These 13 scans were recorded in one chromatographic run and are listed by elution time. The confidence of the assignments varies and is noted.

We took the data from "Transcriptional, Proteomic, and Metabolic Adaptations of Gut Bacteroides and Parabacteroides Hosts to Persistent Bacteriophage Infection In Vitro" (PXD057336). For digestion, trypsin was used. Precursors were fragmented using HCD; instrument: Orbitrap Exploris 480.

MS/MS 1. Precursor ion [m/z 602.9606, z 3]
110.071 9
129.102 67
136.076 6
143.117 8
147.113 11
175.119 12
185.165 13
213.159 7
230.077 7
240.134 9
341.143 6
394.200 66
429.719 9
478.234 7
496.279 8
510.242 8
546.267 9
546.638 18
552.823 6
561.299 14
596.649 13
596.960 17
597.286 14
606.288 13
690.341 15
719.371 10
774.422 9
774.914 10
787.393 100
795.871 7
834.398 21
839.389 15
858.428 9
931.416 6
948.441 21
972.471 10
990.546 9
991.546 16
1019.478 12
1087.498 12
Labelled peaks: -
Hits: unknown

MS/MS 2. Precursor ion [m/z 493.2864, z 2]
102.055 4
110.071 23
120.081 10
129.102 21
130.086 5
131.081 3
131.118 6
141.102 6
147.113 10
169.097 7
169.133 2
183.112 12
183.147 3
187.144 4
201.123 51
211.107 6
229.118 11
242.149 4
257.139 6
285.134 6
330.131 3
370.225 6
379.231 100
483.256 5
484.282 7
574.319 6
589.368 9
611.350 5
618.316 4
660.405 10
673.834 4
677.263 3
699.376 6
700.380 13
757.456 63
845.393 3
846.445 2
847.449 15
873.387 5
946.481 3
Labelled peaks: -
Hits: no confident match

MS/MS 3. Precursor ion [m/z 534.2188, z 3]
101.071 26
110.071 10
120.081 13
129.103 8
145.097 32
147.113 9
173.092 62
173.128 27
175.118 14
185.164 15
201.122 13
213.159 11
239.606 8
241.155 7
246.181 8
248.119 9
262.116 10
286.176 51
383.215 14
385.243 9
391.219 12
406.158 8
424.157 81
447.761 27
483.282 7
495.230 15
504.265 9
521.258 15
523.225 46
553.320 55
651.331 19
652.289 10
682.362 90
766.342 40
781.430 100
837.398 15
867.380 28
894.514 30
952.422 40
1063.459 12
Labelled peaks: -
Hits: no peptide assigned
Several fragments fit a peptide of similar m/z: TAIVEGLAHR, charge 2, m/z 533.80; its peaks: b2+ (173.092), y1+ (175.118), b3+ (286.176), y3+ (383.215), b4+ (385.243), y5+ (553.320), y6+ (682.362), y7+ (781.430), y8+ (894.514)

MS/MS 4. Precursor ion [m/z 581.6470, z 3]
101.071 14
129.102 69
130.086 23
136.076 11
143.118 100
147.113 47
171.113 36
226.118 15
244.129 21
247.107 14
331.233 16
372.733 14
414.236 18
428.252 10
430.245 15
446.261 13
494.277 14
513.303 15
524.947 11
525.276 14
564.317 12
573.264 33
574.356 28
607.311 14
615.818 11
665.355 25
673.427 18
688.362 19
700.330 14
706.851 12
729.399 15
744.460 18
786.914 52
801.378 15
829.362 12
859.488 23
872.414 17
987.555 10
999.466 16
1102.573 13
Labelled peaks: y1+ +K (147.113), y3+ +AL (331.233), y4+ +D (446.261), y5+ +K (574.356), y6+ +V (673.427), y7+ +A (744.460), y7++ (372.733), y8+ +D (859.488), y8++ (430.245), y10+ +GA (987.555), y10++ (494.277), y11+ +D (1102.573), y12++ +Q (615.818), y13++ +V (665.355), y14++ +K (729.399), y15++ +D (786.914), y15+++ (524.947), b2+ +AV (171.113), b4+ +DK (414.236), b5+ +V (513.303), b10+ (999.466), b14++ (706.851), y1-H2O+ (129.102), y1-NH3+ (130.086), y4-H2O+ (428.252), y12-NH3++ (607.311), a2+ (143.118), DK internal (244.129), immonium Q (101.071)
Hits:
1. AVDKVQDGADAVKDALK 0.80
2. VADKVQDGADAVKDALK 0.20
The evidence is split between these peptides.

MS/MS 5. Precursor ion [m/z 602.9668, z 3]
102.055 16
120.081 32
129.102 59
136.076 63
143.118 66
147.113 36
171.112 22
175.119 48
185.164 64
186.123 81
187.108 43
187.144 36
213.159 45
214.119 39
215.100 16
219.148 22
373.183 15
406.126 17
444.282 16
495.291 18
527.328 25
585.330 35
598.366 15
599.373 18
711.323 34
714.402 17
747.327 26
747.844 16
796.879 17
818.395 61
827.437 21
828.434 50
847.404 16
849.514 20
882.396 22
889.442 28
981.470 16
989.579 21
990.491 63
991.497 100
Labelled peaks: -
Hits: unknown

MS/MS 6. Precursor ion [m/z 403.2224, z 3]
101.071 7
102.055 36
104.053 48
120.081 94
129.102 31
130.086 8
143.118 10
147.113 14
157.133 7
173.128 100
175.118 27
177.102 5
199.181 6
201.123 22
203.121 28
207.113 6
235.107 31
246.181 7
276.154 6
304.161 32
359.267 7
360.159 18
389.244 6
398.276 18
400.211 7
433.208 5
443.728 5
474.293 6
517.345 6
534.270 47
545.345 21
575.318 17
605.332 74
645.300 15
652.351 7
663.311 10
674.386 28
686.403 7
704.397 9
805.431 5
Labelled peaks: y1+ +R (175.118), y2+ +E (304.161), y4+ +MV (534.270), y5+ +E (663.311), b4+ (398.276), b5+ +F (545.345), b6+ +E (674.386), b7+ +M (805.431), y5-H2O+ (645.300), a5+ (517.345), EMV internal (360.159), VGFE internal (433.208), immonium E (102.055), immonium M (104.053), immonium F (120.081)
Hits:
1. KLVGFEMVER 0.90

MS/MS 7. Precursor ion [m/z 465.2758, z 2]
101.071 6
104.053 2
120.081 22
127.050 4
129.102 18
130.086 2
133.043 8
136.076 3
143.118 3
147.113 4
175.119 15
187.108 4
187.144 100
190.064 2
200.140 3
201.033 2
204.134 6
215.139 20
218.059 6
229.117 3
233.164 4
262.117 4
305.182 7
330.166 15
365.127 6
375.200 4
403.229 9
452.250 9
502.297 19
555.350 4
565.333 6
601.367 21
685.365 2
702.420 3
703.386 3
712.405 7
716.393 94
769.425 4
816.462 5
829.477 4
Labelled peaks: y1+ +R (175.119), y3+ +LD (403.229), y4+ +V (502.297), y5+ +V (601.367), b2+ +TL (215.139), a2+ (187.144)
Hits:
1. TLNVVLDR 0.85

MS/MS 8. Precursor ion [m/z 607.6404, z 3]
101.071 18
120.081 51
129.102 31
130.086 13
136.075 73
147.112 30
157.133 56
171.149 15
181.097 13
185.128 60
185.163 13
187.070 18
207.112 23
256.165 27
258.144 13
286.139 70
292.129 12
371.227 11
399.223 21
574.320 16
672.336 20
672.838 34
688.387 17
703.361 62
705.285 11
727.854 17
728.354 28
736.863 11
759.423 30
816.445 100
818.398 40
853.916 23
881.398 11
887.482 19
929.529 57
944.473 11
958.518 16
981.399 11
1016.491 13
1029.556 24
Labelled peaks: -
Hits: unknown
Several fragments fit a peptide of similar m/z: LAAAQAAIEDLK, charge 2, m/z 607.34; its peaks: y1+ (147.112), b2+ (185.128), b3+ (256.165), y6+ (688.387), y7+ (759.423), y8+ (887.482), y9+ (958.518), y10+ (1029.556)

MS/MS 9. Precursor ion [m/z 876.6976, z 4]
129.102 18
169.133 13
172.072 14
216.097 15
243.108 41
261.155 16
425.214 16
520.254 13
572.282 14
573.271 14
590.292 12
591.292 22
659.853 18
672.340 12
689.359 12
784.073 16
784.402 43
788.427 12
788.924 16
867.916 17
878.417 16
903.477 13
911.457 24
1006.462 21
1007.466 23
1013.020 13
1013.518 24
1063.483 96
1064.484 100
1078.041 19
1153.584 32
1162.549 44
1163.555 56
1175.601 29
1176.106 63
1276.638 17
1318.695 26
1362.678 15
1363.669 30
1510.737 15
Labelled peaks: -
Hits: no confident match
Several fragments fit a peptide of similar m/z: NGAFSLVGGGDSVAC(cam)VNK, charge 2, m/z 876.42; its peaks: b2+ (172.072), b3+ (243.108), y2+ (261.155), y4+ (520.254), b6+ (590.292), y5+ (591.292), b7+ (689.359), y10+ (1006.462), y11+ (1063.483), y12+ (1162.549)

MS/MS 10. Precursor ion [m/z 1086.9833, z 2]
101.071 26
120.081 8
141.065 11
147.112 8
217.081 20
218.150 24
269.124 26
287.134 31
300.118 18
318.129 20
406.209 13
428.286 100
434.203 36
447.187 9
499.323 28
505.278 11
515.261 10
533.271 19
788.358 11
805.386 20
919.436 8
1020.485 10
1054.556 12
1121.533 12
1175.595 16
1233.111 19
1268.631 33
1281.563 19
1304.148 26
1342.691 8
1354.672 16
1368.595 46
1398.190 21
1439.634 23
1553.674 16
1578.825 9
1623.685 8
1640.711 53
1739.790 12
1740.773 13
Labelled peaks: -
Hits: unassigned

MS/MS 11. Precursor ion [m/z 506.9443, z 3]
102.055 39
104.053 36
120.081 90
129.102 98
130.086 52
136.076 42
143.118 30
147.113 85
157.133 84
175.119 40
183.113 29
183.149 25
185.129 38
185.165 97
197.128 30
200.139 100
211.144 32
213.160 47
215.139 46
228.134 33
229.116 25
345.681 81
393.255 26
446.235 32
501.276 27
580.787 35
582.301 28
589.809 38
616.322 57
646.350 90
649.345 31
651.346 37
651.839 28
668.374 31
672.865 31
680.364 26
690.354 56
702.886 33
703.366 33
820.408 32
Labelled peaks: -
Hits: no peptide assigned

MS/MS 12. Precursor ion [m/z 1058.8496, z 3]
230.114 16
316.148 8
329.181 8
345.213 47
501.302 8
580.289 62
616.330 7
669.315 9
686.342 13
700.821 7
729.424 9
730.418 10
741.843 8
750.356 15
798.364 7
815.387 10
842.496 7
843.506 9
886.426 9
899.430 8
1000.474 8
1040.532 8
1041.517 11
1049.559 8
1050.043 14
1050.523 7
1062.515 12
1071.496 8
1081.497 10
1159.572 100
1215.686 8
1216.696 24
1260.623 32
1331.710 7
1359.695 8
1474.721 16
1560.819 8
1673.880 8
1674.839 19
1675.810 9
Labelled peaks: -
Hits: not identified
Several fragments fit a peptide of similar m/z: QATSAQVEANASQNVSIDVTPPANVEAGNYK, charge 3, m/z 1058.52; its peaks: b7+ (686.342), b8+ (815.387), b9+ (886.426), b10+ (1000.474), y10+ (1062.515), y11+ (1159.572), y12+ (1260.623), y13+ (1359.695), y14+ (1474.721), y16+ (1674.839)

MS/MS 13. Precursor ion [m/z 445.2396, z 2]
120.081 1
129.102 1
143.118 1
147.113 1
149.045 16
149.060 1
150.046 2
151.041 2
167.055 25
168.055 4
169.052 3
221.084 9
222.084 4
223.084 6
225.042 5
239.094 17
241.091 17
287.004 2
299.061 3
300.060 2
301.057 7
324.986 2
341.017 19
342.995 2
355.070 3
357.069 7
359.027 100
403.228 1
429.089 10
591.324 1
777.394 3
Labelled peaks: y3+ +DIR (403.228)
Hits:
1. TSANLDIR 0.25